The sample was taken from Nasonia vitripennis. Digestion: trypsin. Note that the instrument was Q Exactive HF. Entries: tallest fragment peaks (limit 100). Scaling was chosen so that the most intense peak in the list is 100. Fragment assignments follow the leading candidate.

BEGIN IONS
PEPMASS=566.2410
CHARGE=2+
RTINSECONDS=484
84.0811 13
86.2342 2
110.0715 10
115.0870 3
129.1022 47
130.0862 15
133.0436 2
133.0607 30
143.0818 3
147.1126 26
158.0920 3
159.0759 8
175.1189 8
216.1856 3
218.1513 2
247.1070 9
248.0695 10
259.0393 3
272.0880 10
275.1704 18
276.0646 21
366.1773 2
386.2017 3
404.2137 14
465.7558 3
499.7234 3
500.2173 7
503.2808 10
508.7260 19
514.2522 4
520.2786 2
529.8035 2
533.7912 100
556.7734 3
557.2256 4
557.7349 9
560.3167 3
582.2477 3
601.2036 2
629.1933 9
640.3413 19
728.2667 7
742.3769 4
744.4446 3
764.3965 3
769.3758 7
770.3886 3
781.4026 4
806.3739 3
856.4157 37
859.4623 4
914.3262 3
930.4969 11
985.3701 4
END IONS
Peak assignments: {"immonium K-NH3": 84.0811, "immonium H": 110.0715, "y1-H2O": 129.1022, "y1-NH3": 130.0862, "immonium C(cam)": 133.0436, "y1": 147.1126, "y2": 218.1513, "a2": 248.0695, "y3": 275.1704, "b2": 276.0646, "int(EHV)": 366.1773, "y4-H2O": 386.2017, "y4": 404.2137, "y9-H2O++": 499.7234, "y9-NH3++": 500.2173, "y5": 503.2808, "y9++": 508.7260, "a5": 601.2036, "b5": 629.1933, "y6": 640.3413, "b6": 728.2667, "y7": 769.3758, "y8": 856.4157, "b8": 914.3262, "b9": 985.3701}
Best candidate: DC[+57.0215]SEHVEGAK (very high, 99%)
Molecular formula: C44H70N14O19S | Calculated monoisotopic mass: 1130.4662 Da | Precursor error: +1.1 ppm | Explained intensity: 56% | Bond coverage: 9 of 9 | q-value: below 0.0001 | Protein match: Protein sleepless (A0A7M6UV42) | Position in protein: 48-57 | Observed mass: 1130.467 Da